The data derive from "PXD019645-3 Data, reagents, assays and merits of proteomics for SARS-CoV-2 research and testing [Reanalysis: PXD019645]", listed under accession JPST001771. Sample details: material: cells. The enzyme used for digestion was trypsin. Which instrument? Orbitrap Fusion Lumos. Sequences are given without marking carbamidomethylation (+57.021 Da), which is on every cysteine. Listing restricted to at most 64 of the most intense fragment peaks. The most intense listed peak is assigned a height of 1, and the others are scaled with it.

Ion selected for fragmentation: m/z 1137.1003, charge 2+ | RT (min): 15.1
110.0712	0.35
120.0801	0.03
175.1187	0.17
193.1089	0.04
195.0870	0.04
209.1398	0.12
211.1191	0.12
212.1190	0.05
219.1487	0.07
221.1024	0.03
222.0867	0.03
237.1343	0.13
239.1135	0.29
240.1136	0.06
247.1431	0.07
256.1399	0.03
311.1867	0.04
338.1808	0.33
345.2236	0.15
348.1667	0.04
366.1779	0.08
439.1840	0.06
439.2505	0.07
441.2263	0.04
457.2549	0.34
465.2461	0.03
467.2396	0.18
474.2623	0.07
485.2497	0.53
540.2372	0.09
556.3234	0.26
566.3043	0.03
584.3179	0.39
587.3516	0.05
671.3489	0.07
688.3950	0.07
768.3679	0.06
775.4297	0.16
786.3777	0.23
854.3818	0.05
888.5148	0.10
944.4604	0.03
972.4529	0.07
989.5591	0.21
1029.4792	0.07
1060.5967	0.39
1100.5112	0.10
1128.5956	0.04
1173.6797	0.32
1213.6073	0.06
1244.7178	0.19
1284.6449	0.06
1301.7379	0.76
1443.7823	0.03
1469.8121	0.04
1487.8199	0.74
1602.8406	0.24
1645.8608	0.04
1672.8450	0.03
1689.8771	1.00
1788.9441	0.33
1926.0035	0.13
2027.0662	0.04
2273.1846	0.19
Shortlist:
#1 FVTHVSDWGALATISTLEAVR (very high)
PTMs: none; Precursor neutral mass: 2272.186 Da; Order not fixed by the main ion series: F1-V2, A19-V20
Peaks accounted for: 110.0712 imm. H; 120.0801 imm. F; 175.1187 y1; 209.1398 int(HV-CO); 211.1191 int(TH-CO); 219.1487 a2; 221.1024 int(TH-H2O); 237.1343 int(HV); 239.1135 int(TH); 247.1431 b2; 338.1808 int(VTH); 345.2236 y3; 457.2549 a4; 467.2396 b4-H2O; 474.2623 y4; 485.2497 b4; 556.3234 a5; 566.3043 b5-H2O; 584.3179 b5; 587.3516 y5; 671.3489 b6; 688.3950 y6; 768.3679 b7-H2O; 775.4297 y7; 786.3777 b7; 888.5148 y8; 944.4604 a8; 972.4529 b8; 989.5591 y9; 1029.4792 b9; 1060.5967 y10; 1100.5112 b10; 1173.6797 y11; 1213.6073 b11; 1244.7178 y12; 1284.6449 b12; 1301.7379 y13; 1469.8121 y14-H2O; 1487.8199 y14; 1602.8406 y15; 1672.8450 y16-NH3; 1689.8771 y16; 1788.9441 y17; 1926.0035 y18; 2027.0662 y19; 2273.1846 p